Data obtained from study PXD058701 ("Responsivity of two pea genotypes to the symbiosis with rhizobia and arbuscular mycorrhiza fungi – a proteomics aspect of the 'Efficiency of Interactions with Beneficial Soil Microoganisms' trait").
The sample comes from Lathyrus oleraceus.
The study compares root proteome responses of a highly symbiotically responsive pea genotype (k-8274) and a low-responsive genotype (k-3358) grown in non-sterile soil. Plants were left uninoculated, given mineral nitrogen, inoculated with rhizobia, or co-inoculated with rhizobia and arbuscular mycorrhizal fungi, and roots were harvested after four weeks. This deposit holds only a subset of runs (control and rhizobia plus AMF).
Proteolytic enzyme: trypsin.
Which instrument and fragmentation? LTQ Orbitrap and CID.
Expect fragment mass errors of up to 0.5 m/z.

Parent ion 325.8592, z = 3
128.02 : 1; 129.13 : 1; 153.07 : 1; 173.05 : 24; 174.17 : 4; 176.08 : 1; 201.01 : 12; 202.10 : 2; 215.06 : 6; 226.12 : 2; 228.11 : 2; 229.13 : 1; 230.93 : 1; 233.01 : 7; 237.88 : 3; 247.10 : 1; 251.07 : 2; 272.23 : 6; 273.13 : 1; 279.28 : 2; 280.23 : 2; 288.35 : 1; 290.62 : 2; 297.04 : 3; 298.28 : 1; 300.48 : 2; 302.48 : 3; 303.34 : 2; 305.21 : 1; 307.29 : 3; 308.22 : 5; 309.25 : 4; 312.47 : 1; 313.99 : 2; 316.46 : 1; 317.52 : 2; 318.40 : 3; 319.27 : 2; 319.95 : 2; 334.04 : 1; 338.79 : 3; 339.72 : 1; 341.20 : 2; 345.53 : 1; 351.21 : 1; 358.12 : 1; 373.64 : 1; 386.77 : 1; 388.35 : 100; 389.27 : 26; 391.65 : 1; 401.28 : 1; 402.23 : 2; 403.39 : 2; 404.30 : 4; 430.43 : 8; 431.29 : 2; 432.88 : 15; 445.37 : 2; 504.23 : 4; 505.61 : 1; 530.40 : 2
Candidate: SIVFKEPR (0.65)
Neutral mass: 974.556 Da
Ion assignments: 338.79 -> y5(2+), 388.35 -> y6(2+), 173.05 -> a2, 201.01 -> b2 or y3(2+)